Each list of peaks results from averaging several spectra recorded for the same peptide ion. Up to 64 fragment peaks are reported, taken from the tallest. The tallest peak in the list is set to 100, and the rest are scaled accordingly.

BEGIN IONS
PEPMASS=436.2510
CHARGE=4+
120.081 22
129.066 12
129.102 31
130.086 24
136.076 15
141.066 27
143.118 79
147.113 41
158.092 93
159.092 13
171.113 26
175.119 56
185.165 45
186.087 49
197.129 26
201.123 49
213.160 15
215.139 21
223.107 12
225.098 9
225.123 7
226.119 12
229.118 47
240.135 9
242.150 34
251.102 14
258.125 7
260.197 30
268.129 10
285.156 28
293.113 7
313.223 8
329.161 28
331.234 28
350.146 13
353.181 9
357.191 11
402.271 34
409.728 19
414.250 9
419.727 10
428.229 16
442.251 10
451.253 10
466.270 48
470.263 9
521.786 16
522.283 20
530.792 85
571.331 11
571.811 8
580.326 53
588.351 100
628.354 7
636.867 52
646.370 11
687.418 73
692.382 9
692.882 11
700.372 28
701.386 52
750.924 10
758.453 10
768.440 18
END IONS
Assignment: AGLVELVEINHVHRR
Probability correct: 99%
Modified residues: none | Elemental formula: C76H128N26O21 | Theoretical neutral mass: 1740.9747 Da | Explained intensity: 35% | Protein match: Spermidine N(1)-acetyltransferase (speG, P0A951) | Residues: 69-83 | Species: Escherichia coli | Order taken from the database: A1-G2, N10-R14
Fragment matches:
  175.119 y1
  409.728 y6++
  466.270 y7++
  530.792 y8++
  580.326 y9++
  636.867 y10++
  701.386 y11++
  750.924 y12++
  129.066 b2
  242.150 b3
  470.263 b5
  158.092 y1-NH3
  451.253 y3-NH3
  521.786 y8-H2O++
  522.283 y8-NH3++
  571.811 y9-NH3++
  628.354 y10-NH3++
  692.382 y11-H2O++
  692.882 y11-NH3++

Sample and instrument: The analysed material came from Escherichia coli. MS/MS fragmentation: HCD.